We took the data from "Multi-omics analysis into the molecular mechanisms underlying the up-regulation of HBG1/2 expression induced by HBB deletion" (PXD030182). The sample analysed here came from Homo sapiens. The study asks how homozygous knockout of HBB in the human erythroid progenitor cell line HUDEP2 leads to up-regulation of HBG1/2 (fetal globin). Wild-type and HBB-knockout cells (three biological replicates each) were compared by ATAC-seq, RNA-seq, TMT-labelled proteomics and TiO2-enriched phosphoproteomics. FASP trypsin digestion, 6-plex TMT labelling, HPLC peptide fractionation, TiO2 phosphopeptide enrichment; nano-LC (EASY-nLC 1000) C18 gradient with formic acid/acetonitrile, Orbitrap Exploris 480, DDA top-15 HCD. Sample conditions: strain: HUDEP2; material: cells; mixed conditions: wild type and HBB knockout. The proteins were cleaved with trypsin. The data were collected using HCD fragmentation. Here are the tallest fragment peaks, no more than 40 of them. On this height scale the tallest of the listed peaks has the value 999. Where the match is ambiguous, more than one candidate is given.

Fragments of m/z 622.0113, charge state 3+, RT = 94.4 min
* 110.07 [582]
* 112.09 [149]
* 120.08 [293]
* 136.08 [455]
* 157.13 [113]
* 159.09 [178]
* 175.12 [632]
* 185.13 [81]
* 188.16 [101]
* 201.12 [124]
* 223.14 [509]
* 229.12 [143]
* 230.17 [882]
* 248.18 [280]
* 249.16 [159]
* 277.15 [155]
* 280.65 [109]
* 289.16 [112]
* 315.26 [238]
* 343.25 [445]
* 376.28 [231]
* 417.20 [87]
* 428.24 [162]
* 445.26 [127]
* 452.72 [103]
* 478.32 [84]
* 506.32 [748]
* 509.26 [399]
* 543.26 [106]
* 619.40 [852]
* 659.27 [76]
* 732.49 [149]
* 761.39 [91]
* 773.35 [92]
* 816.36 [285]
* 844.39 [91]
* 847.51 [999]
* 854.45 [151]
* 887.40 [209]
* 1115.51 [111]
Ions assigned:
175.12: y1 +R
445.26: y3 +NR
223.14: y3(2+)
280.65: y4(2+) +D
417.20: y7(2+) +GSE
452.72: y8(2+) +A
509.26: y9(2+) +L
761.39: y13(2+)
343.25: b1 +(tmt)-L
506.32: b2 +Y
619.40: b3 +L
732.49: b4 +I
847.51: b5 +D
428.24: y3-17
543.26: y4-17
816.36: y7-17
887.40: y8-17
1115.51: y10-17
315.26: a1
478.32: a2
157.13: internal LA-28
185.13: internal LA
201.12: internal ID-28
229.12: internal ID
249.16: internal YL-28
277.15: internal YL
112.09: immonium R-17
136.08: immonium Y
230.17: whole tag
Best match: (tmt)-LYLIDLAGSEDNRR
P(correct): 99%
Other possibilities: none found
Modifications: a TMT 6/10/11-plex tag on the N-terminus
Elemental formula: C78[13C]4H135N22[15N]O26
Calculated mass: 1863.0053 Da
Intensity explained: 80%
Cleavages seen: 10 of 13
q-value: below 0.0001
Protein's organism: Homo sapiens
Residues the ladder does not order: G8-E10, N12-R13